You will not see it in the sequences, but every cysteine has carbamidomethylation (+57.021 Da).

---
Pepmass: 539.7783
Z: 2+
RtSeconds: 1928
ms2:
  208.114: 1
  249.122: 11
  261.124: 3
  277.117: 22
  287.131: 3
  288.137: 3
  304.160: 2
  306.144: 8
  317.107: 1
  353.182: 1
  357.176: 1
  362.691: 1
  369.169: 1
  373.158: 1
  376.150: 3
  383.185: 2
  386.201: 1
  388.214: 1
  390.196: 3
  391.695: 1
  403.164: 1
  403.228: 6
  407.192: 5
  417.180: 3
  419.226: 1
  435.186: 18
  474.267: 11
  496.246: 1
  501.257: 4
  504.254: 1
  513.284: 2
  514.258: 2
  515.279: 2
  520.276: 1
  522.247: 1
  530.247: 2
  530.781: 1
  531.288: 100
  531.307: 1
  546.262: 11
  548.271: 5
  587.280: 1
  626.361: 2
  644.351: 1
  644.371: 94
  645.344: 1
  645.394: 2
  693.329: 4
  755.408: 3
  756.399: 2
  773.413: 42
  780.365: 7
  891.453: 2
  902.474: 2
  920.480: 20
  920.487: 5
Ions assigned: 304.160 y2 +ER, 403.228 y3 +V, 474.267 y4 +A, 531.288 y5 +G, 644.371 y6 +I, 773.413 y7 +E, 920.487 y8 +F, 306.144 b3 +SAF, 435.186 b4 +E, 548.271 b5 +I, 287.131 y2-NH3, 386.201 y3-NH3, 514.258 y5-NH3, 626.361 y6-H2O, 755.408 y7-H2O, 902.474 y8-H2O, 288.137 b3-H2O, 417.180 b4-H2O, 587.280 b6-H2O, 407.192 a4, 520.276 a5, 249.122 FE-CO internal, 277.117 FE internal, 357.176 GAVE internal
Matches:
- SAFEIGAVER [99%]
Elemental formula: C47H75N13O16
Calculated monoisotopic mass: 1077.5455 Da
Mass error: -3.2 ppm
Share of listed intensity explained: 80%
Bonds covered: 7 of 9
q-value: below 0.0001
Taxon: Caulobacter vibrioides

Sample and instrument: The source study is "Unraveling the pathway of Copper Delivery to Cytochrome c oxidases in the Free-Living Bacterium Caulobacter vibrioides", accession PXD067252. The sample was sourced from Caulobacter vibrioides NA1000. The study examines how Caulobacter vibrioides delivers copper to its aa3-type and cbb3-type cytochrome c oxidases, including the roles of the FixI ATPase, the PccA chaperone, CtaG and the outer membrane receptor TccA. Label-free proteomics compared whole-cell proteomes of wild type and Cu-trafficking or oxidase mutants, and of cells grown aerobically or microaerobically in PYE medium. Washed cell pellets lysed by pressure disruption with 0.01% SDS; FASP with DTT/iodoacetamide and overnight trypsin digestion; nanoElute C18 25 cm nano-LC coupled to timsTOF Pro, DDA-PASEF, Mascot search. Sample conditions: strain: NA1000; material: whole cells. Digestion protease: trypsin. Spectrometer: timsTOF Pro.